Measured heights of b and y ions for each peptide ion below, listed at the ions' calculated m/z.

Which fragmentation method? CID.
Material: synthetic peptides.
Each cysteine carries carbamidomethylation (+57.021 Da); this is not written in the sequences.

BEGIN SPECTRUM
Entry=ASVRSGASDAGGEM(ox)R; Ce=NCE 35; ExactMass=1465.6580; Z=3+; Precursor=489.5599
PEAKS
159.076(20) "b2"|175.119(20) "y1"|254.613(30) "y4++"|258.145(20) "b3"|283.124(90) "y5++"|315.172(20) "b7++"
318.642(170) "y6++"|322.154(80) "y2"|358.688(60) "b8++"|376.156(70) "y7++"|414.246(30) "b4"|416.201(290) "b9++"
419.672(90) "y8++"|451.197(90) "y3"|451.720(999) "b10++"|455.190(30) "y9++"|480.231(360) "b11++"|483.701(250) "y10++"
501.278(20) "b5"|508.218(370) "y4"|508.741(90) "b12++"|527.217(20) "y11++"|558.299(20) "b6"|565.240(909) "y5"
573.263(50) "b13++"|605.267(40) "y12++"|629.337(80) "b7"|636.277(130) "y6"|646.780(90) "b14++"|654.802(110) "y13++"
698.318(30) "y14++"|716.369(70) "b8"|751.304(40) "y7"|831.396(120) "b9"|838.336(20) "y8"|902.433(50) "b10"
END SPECTRUM

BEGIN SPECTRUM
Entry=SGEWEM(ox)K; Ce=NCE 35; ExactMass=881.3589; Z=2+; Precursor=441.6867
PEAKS
145.061(190) "b2"|147.113(60) "y1"|274.103(280) "b3"|294.148(210) "y2"|369.660(140) "y5++"|398.171(90) "y6++"
423.191(320) "y3"|460.183(100) "b4"|589.225(90) "b5"|609.270(999) "y4"|736.261(110) "b6"|738.313(310) "y5"
795.334(100) "y6"
END SPECTRUM

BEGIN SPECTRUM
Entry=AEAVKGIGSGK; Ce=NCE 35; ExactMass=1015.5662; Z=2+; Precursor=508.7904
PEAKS
201.087(240) "b2"|204.134(30) "y2"|231.140(20) "y5++"|272.124(340) "b3"|291.166(40) "y3"|323.698(90) "y7++"
348.188(140) "y4"|371.193(120) "b4"|373.232(50) "y8++"|407.227(20) "b9++"|408.751(999) "y9++"|435.738(20) "b10++"
461.272(70) "y5"|473.272(170) "y10++"|499.287(350) "b5"|518.293(450) "y6"|556.309(270) "b6"|646.388(599) "y7"
669.393(100) "b7"|726.414(40) "b8"|745.457(220) "y8"|813.446(40) "b9"|816.494(340) "y9"|870.468(40) "b10"
END SPECTRUM

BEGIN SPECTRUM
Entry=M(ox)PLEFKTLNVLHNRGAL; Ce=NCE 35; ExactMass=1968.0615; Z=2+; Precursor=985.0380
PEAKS
487.222(200) "b4"|530.305(400) "y5"|667.363(699) "y6"|668.396(300) "y12++"|741.931(200) "y13++"|762.385(100) "b6"
780.448(500) "y7"|806.452(400) "y14++"|855.461(400) "b14++"|863.433(699) "b7"|879.516(300) "y8"|883.972(100) "b15++"
911.520(200) "y16++"|919.491(599) "b16++"|976.517(999) "b8"|993.559(500) "y9"|1106.643(400) "y10"|1189.629(200) "b10"
1207.691(799) "y11"|1302.713(100) "b11"|1335.786(300) "y12"|1439.771(100) "b12"|1482.854(300) "y13"|1611.897(200) "y14"
END SPECTRUM

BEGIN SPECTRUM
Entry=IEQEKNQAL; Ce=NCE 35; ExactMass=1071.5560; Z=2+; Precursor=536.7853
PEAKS
203.139(70) "y2"|243.134(270) "b2"|331.198(10) "y3"|371.193(120) "b3"|371.690(20) "b6++"|415.722(420) "y7++"
435.719(180) "b7++"|445.241(80) "y4"|471.238(999) "b8++"|480.243(110) "y8++"|500.235(190) "b4"|573.336(140) "y5"
628.330(80) "b5"|702.378(190) "y6"|742.373(30) "b6"|830.437(450) "y7"|870.432(180) "b7"|941.469(80) "b8"
959.479(20) "y8"
END SPECTRUM

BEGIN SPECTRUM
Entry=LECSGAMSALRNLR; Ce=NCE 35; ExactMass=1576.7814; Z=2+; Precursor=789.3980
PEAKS
243.134(20) "b2"|288.203(30) "y2"|402.246(70) "y3"|403.165(40) "b3"|480.774(30) "y8++"|516.293(30) "y9++"
544.803(50) "y10++"|547.218(10) "b5"|558.347(20) "y4"|588.779(60) "b11++"|618.255(40) "b6"|645.800(20) "b12++"
668.335(999) "y12++"|671.431(30) "y5"|702.342(20) "b13++"|732.856(70) "y13++"|742.468(30) "y6"|749.296(30) "b7"
829.500(30) "y7"|907.365(20) "b9"|960.541(20) "y8"|1020.449(20) "b10"|1031.578(10) "y9"|1088.599(20) "y10"
1175.631(10) "y11"|1176.550(70) "b11"|1290.593(50) "b12"|1335.662(20) "y12"|1403.677(110) "b13"
END SPECTRUM

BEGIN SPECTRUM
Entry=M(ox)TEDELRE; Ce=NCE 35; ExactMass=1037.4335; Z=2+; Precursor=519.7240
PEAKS
249.090(500) "b2"|304.162(500) "y2"|378.133(166) "b3"|417.246(500) "y3"|446.206(999) "y7++"|493.160(278) "b4"
546.288(278) "y4"|622.202(166) "b5"|661.315(721) "y5"|735.287(111) "b6"|790.358(833) "y6"|891.405(222) "y7"
END SPECTRUM

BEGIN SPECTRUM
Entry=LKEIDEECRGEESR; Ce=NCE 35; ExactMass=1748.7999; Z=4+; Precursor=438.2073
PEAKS
175.119(10) "y1"|242.186(100) "b2"|242.660(30) "b4++"|245.124(60) "y6+++"|262.151(180) "y2"|298.468(50) "y7+++"
300.174(500) "b5++"|341.482(120) "y8+++"|364.695(200) "b6++"|367.183(200) "y6++"|371.229(60) "b3"|384.496(70) "y9+++"
391.194(160) "y3"|391.857(50) "b9+++"|410.864(140) "b10+++"|422.839(230) "y10+++"|429.216(759) "b7++"|447.198(899) "y7++"
453.878(40) "b11+++"|460.533(20) "y11+++"|484.313(140) "b4"|496.893(20) "b12+++"|503.548(100) "y12+++"|511.720(829) "y8++"
520.236(40) "y4"|546.246(999) "y13+++"|576.241(849) "y9++"|577.258(190) "y5"|587.282(10) "b9++"|599.340(190) "b5"
615.793(90) "b10++"|633.754(170) "y10++"|680.314(50) "b11++"|728.383(80) "b6"|744.835(60) "b12++"|754.818(30) "y12++"
END SPECTRUM

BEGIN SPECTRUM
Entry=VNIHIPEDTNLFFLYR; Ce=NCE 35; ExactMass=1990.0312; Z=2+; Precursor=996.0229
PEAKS
464.262(140) "b4"|577.346(370) "b5"|598.335(10) "y4"|745.403(10) "y5"|764.396(10) "y12++"|832.925(60) "y13++"
889.467(20) "y14++"|918.468(30) "b8"|1073.578(60) "y8"|1188.605(20) "y9"|1414.700(999) "y11"|1527.784(70) "y12"
END SPECTRUM